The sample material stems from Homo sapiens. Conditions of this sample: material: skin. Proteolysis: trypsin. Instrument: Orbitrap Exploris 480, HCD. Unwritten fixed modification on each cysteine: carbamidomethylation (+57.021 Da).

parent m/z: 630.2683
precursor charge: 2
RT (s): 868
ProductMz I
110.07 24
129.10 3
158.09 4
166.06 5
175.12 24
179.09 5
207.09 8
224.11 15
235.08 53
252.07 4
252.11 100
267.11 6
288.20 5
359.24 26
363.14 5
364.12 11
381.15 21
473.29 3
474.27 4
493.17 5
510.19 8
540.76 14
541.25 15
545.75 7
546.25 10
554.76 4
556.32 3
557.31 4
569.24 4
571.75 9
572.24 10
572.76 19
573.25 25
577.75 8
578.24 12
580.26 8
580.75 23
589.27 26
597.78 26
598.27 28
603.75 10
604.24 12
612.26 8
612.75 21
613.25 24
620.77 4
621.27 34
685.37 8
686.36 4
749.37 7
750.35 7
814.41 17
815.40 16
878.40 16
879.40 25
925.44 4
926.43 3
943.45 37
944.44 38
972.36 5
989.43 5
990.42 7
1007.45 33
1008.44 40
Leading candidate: NHEEEM(ox)N(deam)ALR (0.98)
PTMs: oxidation on M6 and deamidation on N7
Theoretical neutral mass: 1258.5248 Da
Precursor error: -2.2 ppm
Intensity explained: 56%
Backbone bonds with an ion: 8 of 9
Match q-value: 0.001
Precursor neutral mass: 1258.522 Da
Explained peaks:
| m/z | ion |
|---|---|
| 110.07 | imm(H) |
| 158.09 | y1-NH3 |
| 175.12 | y1 |
| 224.11 | a2 |
| 235.08 | b2-NH3 |
| 252.11 | b2 |
| 267.11 | int. HE |
| 288.20 | y2 |
| 359.24 | y3 |
| 363.14 | b3-H2O |
| 364.12 | b3-NH3 |
| 381.15 | b3 |
| 474.27 | y4 |
| 493.17 | b4-NH3 |
| 510.19 | b4 |
| 541.25 | y9-CH4SO++ |
| 557.31 | y5-CH4SO |
| 573.25 | y9++ |
| 598.27 | prec-CH4SO++ |
| 621.27 | prec-H2O++ |
| 750.35 | y6 |
| 815.40 | y7-CH4SO |
| 879.40 | y7 |
| 944.44 | y8-CH4SO |
| 990.42 | y8-H2O |
| 1008.44 | y8 |